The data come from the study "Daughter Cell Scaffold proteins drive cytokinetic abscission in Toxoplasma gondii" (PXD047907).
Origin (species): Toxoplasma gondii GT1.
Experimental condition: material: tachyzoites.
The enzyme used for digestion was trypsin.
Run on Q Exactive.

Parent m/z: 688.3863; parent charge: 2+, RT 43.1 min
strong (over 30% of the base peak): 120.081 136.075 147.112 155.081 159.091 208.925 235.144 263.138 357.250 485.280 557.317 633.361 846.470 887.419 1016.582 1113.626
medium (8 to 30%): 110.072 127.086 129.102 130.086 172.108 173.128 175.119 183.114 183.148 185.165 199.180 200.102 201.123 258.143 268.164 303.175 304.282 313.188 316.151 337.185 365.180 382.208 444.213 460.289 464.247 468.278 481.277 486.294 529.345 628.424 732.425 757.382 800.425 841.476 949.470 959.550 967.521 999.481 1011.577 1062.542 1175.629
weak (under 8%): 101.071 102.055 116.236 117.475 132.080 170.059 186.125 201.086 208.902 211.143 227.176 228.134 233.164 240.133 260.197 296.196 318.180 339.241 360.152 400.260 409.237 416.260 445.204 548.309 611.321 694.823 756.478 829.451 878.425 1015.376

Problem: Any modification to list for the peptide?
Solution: No.

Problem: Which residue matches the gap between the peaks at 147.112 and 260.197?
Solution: A difference of 113.085 is observed; it matches leucine or isoleucine (L/I), residue mass 113.084.

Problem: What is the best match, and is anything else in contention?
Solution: YVPGLNVFEPIK
Posterior probability: 0.99

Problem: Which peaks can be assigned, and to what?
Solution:
102.055: Imm-E
120.081: Imm-F
127.086: int PG-CO
129.102: y_1-H2O
130.086: y_1-NH3
136.075: Imm-Y
147.112: y_1
155.081: int PG
183.148: int PI-CO
211.143: int PI
228.134: int LN
235.144: a_2
260.197: y_2
263.138: b_2
268.164: int PGL
339.241: y_3-H2O
357.250: y_3
382.208: int PGLN
468.278: y_4-H2O
481.277: int PGLNV
486.294: y_4
548.309: y_10-H2O++
557.317: y_10++
633.361: y_5
732.425: y_6
829.451: y_7-NH3
846.470: y_7
959.550: y_8
1016.582: y_9
1113.626: y_10